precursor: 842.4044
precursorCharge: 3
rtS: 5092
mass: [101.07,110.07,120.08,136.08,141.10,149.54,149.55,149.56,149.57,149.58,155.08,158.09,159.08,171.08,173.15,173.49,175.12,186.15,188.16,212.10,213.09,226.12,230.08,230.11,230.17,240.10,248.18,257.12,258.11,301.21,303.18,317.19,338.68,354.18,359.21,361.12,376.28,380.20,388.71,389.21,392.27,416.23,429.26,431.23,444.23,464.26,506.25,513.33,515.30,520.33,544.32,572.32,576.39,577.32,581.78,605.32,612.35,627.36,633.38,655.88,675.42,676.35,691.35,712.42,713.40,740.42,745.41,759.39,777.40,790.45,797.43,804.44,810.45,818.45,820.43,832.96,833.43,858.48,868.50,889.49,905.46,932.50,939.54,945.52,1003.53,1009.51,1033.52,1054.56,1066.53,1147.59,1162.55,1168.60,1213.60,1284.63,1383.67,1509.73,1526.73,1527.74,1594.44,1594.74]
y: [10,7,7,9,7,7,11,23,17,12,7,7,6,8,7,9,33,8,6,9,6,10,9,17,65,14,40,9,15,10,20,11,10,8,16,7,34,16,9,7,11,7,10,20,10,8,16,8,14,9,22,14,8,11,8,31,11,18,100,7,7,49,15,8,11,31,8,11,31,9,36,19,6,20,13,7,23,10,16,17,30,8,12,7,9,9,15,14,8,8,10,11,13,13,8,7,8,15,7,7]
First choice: [+229.1629]-EM[+15.9949]VATQQEMNDAQLM[+15.9949]LQQR
Confidence: confident
Calculated monoisotopic mass: 2524.1923 Da
Error: -0.4 ppm
Protein: NADH dehydrogenase [ubiquinone] 1 beta subcomplex subunit 7 (NDUFB7, F1SCH1)
Protein positions: 38-56
Precursor neutral mass: 2524.191 Da
Assigned peaks: [(230.17, "cleaved tag"), (676.35, "b(4)+"), (175.12, "y(1)+"), (777.40, "b(5)+"), (605.32, "b(3)+"), (905.46, "b(6)+"), (544.32, "y(4)+"), (303.18, "y(2)+"), (431.23, "y(3)+"), (804.44, "y(6)+"), (627.36, "y(5)-CH4SO+"), (506.25, "b(2)+"), (868.50, "y(7)-CH4SO+"), (359.21, "b(1)+"), (691.35, "y(5)+"), (1033.52, "b(7)+"), (1054.56, "y(9)-CH4SO+"), (939.54, "y(8)-CH4SO+"), (713.40, "b(5)-CH4SO+"), (612.35, "b(4)-CH4SO+"), (1168.60, "y(10)-CH4SO+"), (577.32, "a(3)+"), (759.39, "b(5)-H2O+"), (101.07, "immonium Q"), (1162.55, "b(8)+"), (1003.53, "y(8)+"), (932.50, "y(7)+"), (158.09, "y(1)-NH3+"), (361.12, "internal-MND")]

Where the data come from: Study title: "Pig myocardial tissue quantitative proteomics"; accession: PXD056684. The biological material was derived from Sus scrofa domesticus. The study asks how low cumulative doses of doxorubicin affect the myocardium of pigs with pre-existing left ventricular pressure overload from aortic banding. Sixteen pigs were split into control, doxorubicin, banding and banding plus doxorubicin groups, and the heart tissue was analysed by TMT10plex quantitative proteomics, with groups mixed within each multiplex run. Recorded for this sample: strain: Large White; material: myocardial tissue. The peptides come from proteins digested with trypsin. The instrument in this experiment was Orbitrap Fusion; ions were fragmented by HCD.